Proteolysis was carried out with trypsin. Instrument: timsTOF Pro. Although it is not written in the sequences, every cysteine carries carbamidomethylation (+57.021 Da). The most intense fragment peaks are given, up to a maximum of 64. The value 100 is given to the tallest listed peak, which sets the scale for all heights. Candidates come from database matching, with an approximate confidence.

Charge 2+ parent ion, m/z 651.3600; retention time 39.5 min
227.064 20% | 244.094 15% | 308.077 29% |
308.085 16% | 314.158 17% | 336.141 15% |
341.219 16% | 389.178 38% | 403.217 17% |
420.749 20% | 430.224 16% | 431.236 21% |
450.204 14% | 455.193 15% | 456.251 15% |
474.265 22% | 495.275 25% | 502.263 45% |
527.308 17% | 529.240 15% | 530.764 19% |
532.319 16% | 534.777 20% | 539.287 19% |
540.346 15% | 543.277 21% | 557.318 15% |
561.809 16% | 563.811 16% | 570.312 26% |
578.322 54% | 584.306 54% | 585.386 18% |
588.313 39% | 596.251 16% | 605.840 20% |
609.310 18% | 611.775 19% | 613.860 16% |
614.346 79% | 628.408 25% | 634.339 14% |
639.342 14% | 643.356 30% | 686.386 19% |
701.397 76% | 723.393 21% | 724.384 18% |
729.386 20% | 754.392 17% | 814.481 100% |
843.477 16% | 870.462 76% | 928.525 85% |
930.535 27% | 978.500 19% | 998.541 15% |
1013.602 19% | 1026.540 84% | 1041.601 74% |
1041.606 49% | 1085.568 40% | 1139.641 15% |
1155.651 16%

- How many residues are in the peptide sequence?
  13 residues in total.

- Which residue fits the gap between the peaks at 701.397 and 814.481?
  For a gap of 113.084, the match is leucine or isoleucine (L/I), with residue mass 113.084.

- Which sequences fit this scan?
  KAPGYAILNLNAG (confidence 99%)

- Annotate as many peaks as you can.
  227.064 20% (unknown) | 244.094 15% (y3-NH3) | 308.077 29% (unknown) |
308.085 16% (unknown) | 314.158 17% (unknown) | 336.141 15% (unknown) |
341.219 16% (int ILN) | 389.178 38% (unknown) | 403.217 17% (unknown) |
420.749 20% (unknown) | 430.224 16% (unknown) | 431.236 21% (unknown) |
450.204 14% (unknown) | 455.193 15% (unknown) | 456.251 15% (b9-NH3++) |
474.265 22% (unknown) | 495.275 25% (unknown) | 502.263 45% (int PGYAI) |
527.308 17% (unknown) | 529.240 15% (unknown) | 530.764 19% (unknown) |
532.319 16% (unknown) | 534.777 20% (unknown) | 539.287 19% (unknown) |
540.346 15% (unknown) | 543.277 21% (unknown) | 557.318 15% (unknown) |
561.809 16% (unknown) | 563.811 16% (unknown) | 570.312 26% (unknown) |
578.322 54% (unknown) | 584.306 54% (y6-NH3) | 585.386 18% (unknown) |
588.313 39% (b6) | 596.251 16% (unknown) | 605.840 20% (unknown) |
609.310 18% (unknown) | 611.775 19% (unknown) | 613.860 16% (unknown) |
614.346 79% (unknown) | 628.408 25% (unknown) | 634.339 14% (unknown) |
639.342 14% (unknown) | 643.356 30% (unknown) | 686.386 19% (unknown) |
701.397 76% (b7) | 723.393 21% (unknown) | 724.384 18% (unknown) |
729.386 20% (unknown) | 754.392 17% (unknown) | 814.481 100% (b8) |
843.477 16% (unknown) | 870.462 76% (unknown) | 928.525 85% (b9) |
930.535 27% (unknown) | 978.500 19% (unknown) | 998.541 15% (unknown) |
1013.602 19% (unknown) | 1026.540 84% (unknown) | 1041.601 74% (unknown) |
1041.606 49% (b10) | 1085.568 40% (y11-NH3) | 1139.641 15% (unknown) |
1155.651 16% (b11)

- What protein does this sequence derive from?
  TonB dependent receptor (CCNA_03615, A0A0H3CDK2), residues 620 to 632.